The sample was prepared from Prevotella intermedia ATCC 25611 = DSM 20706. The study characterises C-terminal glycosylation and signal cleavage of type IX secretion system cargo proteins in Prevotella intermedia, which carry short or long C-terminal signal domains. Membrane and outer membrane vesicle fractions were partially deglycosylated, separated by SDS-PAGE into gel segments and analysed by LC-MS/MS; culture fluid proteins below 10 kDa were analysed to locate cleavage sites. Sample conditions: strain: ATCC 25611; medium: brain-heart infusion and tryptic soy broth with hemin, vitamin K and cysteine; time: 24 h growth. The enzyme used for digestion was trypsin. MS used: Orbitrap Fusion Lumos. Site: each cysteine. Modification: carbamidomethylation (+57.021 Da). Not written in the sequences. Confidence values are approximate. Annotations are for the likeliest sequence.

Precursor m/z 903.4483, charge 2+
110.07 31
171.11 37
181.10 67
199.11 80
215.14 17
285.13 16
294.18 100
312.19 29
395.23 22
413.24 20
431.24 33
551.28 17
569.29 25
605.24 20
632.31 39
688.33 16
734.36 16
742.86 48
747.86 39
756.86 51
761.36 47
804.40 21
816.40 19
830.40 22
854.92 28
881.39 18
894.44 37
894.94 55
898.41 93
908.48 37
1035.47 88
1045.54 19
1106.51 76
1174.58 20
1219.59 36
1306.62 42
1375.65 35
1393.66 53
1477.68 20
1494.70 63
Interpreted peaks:
  294.18 y2+ +FK
  431.24 y3+ +H
  632.31 y5+ +SN
  761.36 y6+ +E
  898.41 y7+ +H
  1035.47 y8+ +H
  1106.51 y9+ +A
  1219.59 y10+ +L
  1306.62 y11+ +S
  1393.66 y12+ +S
  1494.70 y13+ +T
  747.86 y13++
  804.40 y14++ +I
  854.92 y15++ +T
  199.11 b2+ +PT
  312.19 b3+ +I
  413.24 b4+ +T
  908.48 b9+
  1045.54 b10+ +H
  1174.58 b11+ +E
  1375.65 b13+ +SN
  688.33 b13++
  756.86 b14++ +H
  830.40 b15++ +F
  881.39 y7-NH3+
  1477.68 y13-NH3+
  181.10 b2-H2O+
  395.23 b4-H2O+
  569.29 b6-H2O+
  171.11 a2+
  894.44 parent-H2O++
  894.94 parent-NH3++
  215.14 internal TI
  285.13 internal HF
  110.07 immonium H
Peptide matches:
  PTITSSLAHHESNHFK (confidence 99%)
Chemical formula: C79H120N24O25; Theoretical neutral mass: 1804.8856 Da; Matched intensity: 92%; Bonds covered: 14 of 15; Order not shown by the fragments: S12-N13